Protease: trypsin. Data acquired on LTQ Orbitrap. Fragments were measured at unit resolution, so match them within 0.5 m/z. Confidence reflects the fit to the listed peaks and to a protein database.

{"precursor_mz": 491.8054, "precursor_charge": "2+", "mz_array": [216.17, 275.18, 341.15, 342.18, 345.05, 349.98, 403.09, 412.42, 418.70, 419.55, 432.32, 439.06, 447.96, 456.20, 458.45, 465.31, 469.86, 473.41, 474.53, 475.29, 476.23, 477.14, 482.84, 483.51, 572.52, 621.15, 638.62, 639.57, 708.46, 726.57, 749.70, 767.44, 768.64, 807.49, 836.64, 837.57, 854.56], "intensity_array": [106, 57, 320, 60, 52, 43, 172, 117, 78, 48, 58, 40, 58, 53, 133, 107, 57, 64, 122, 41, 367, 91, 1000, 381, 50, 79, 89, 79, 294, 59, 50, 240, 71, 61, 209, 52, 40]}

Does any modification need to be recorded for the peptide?
No, none.

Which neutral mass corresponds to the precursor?
(m/z − 1.00728) × 2 = 981.596 Da.

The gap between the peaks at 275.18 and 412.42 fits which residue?
Observed difference: 137.24. Matching residue: histidine (H). Residue mass: 137.06.

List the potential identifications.
SKEILHKK, 0.99

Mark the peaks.
216.17 is b2, 275.18 is y2, 412.42 is y3, 458.45 is b4, 482.84 is p-H2O++, 638.62 is y5, 708.46 is b6, 749.70 is y6-H2O, 767.44 is y6, 768.64 is y6 M+1, 836.64 is b7, 837.57 is b7 M+1